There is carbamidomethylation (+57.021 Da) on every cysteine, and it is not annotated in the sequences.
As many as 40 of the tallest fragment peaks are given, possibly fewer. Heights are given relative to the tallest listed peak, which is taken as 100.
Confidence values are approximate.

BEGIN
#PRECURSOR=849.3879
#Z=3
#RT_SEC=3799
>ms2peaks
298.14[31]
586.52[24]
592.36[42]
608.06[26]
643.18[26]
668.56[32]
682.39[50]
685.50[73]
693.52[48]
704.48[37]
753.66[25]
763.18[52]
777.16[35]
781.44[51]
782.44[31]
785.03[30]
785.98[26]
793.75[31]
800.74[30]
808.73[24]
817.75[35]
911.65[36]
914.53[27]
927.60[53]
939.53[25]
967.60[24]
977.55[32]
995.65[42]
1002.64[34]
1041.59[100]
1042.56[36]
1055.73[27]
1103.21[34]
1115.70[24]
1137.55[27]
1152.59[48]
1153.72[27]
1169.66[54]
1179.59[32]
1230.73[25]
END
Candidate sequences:
1) WKVDGVTQNSN[Deamidated]FQNSFTDQDSK | 35%
2) WKVDGVTQN[Deamidated]SNFQNSFTDQDSK | 30%
3) WKVDGVTQNSNFQNSFTDQDSK isolated at M+1 | 25%
From protein: Ig-like domain-containing protein (JEQ12_013893, A0A836A6X3)
Protein positions: 47-68
Neutral mass: 2545.142 Da
Peak labels for the leading candidate:
| m/z | ion |
|---|---|
| 586.52 | b5 |
| 592.36 | y5 |
| 685.50 | b6 |
| 693.52 | y6 |
| 753.66 | b13(2+) |
| 914.53 | b8 |
| 927.60 | y8 or b16(2+) |
| 1041.59 | y9 |
| 1042.56 | y9+i |
| 1115.70 | b10 |
| 1169.66 | y10 |
| 1230.73 | b11 |

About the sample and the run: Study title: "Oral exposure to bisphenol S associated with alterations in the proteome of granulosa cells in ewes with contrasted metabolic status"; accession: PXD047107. Organism of origin: Ovis aries. The study examines how chronic oral bisphenol S exposure (0 or 50 µg/kg/day) affects the granulosa cell proteome of ewes on restricted or well-fed diets, in a 2x2 design with 4 pooled biological replicates per group. Experimental condition: strain: Ile-de-France; material: granulosa cells from preovulatory follicles; fraction: gel band 3. Digestion of the proteins employed trypsin. Analysis was carried out on LTQ Orbitrap Velos. MS2 resolution: low (0.5 m/z tolerance).